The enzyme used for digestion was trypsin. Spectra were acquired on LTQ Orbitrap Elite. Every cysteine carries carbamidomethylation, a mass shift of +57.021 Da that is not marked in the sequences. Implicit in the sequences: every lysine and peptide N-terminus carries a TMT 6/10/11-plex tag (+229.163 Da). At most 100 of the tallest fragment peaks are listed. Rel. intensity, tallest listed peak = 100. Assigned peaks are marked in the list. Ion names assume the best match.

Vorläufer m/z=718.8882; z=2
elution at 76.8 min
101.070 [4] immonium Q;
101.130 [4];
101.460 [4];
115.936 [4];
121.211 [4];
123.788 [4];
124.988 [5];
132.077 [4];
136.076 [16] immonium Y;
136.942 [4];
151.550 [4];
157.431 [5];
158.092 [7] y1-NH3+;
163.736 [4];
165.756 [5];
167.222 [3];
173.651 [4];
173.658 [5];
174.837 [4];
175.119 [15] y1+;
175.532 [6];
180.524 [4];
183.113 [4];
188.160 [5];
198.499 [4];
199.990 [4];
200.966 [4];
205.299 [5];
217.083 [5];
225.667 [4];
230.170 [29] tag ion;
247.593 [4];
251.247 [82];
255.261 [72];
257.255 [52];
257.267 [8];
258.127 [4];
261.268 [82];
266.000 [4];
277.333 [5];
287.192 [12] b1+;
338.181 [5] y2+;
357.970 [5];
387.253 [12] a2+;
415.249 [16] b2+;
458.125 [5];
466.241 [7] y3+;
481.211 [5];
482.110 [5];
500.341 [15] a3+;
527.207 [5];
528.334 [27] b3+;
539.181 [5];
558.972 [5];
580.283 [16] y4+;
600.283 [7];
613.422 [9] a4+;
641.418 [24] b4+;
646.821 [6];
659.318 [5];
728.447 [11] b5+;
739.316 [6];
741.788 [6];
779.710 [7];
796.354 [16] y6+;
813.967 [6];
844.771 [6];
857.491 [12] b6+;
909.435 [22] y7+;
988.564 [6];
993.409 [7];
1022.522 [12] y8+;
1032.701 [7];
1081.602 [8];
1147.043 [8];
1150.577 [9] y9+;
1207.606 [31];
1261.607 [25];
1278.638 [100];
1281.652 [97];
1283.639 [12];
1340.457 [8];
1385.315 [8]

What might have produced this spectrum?
GQIISENQYR
Reliability: 0.99

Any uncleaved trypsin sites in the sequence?
The peptide contains none.

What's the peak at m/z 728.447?
Assignment for m/z 728.447: b5+, i.e. the first 5 residues (GQIIS), charge 1+.